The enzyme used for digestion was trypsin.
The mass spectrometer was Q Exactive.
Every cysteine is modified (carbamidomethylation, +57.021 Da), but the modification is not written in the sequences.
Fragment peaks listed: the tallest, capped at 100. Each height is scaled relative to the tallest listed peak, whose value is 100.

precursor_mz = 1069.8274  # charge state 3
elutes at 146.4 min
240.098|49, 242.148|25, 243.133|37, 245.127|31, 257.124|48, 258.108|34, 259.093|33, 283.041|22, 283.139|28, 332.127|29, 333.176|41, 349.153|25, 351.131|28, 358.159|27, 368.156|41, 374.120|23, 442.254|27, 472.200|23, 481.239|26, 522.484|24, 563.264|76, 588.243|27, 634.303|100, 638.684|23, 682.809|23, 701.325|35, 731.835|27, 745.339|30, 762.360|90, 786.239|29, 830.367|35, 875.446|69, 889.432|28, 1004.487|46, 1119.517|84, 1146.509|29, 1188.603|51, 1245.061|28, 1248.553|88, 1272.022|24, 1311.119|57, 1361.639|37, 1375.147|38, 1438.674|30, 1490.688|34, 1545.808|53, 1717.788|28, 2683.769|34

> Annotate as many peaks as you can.
333.176 y3+, 563.264 y5+, 634.303 y6+, 762.360 y7+, 875.446 y8+, 1004.487 y9+, 1119.517 y10+, 1248.553 y11+, 1361.639 y12+, 1490.688 y13+, 1438.674 y24++, 332.127 b3+, 588.243 b5+, 701.325 b6+, 830.367 b7+, 1717.788 b14+, 745.339 y7-NH3+, 1245.061 y21-H2O++, 240.098 int(EQ-H2O), 242.148 int(QL), 243.133 int(LE), 257.124 int(QQ), 258.108 int(EQ), 259.093 int(EE), 358.159 int(LED), 374.120 int(EDE)

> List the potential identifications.
AMEQQLEEMRTQLEELEDELQATEDAK (confident, 99%)

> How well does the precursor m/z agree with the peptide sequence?
The computed m/z is 1069.8271; the error is therefore +0.3 ppm.

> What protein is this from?
Myosin-9 (MYH9, A0A671YF00), residues 1541 to 1567.